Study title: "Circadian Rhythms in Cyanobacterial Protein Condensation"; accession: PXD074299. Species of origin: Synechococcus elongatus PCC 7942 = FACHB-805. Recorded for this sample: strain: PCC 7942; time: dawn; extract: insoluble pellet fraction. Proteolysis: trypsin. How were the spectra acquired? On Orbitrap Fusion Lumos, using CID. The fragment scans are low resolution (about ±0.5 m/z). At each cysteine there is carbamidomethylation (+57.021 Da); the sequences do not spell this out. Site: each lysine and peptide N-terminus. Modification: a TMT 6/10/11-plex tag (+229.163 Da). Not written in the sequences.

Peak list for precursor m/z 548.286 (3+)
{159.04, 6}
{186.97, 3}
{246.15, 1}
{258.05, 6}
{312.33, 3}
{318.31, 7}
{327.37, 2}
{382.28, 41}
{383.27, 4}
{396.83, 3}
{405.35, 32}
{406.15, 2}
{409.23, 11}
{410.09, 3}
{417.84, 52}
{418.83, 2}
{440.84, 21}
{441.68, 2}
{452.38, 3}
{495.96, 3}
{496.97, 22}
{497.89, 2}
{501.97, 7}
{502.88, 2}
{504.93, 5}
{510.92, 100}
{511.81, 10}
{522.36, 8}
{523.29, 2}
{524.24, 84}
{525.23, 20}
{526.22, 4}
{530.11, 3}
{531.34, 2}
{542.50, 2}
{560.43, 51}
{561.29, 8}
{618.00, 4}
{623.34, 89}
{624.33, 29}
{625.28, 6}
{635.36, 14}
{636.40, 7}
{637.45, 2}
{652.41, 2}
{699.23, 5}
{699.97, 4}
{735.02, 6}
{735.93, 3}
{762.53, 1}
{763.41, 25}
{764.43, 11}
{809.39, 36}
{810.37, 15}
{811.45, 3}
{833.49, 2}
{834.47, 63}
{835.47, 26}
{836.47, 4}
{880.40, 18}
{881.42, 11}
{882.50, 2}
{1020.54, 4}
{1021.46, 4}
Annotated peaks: b6++ = 510.92; y5 = 623.34; y4 = 524.24; b5 = 834.47; b5++ = 417.84; b7++ = 560.43; b4++ = 382.28; y6 = 809.39; y6++ = 405.35; y5 isotope = 624.33; b5 isotope = 835.47; b4 = 763.41; y7++ = 440.84; y4 isotope = 525.23; y7 = 880.40; y6 isotope = 810.37; b3 = 635.36; y3 = 409.23; y7 isotope = 881.42; b4 isotope = 764.43; b2 = 522.36; b3 isotope = 636.40; imm(W) = 159.04; b10++ = 735.02; y8++ = 504.93; b6 = 1020.54; b8++ = 618.00; y5++ = 312.33; y3 isotope = 410.09; b2 isotope = 523.29; y2 = 246.15
Candidate: EYLQAWVDYAR (prob. 0.99)
Mods: only the fixed ones
Calculated monoisotopic mass: 1641.8354 Da
Share of listed intensity explained: 86%
Bonds covered: 9 of 10
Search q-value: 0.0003
Species: Synechococcus elongatus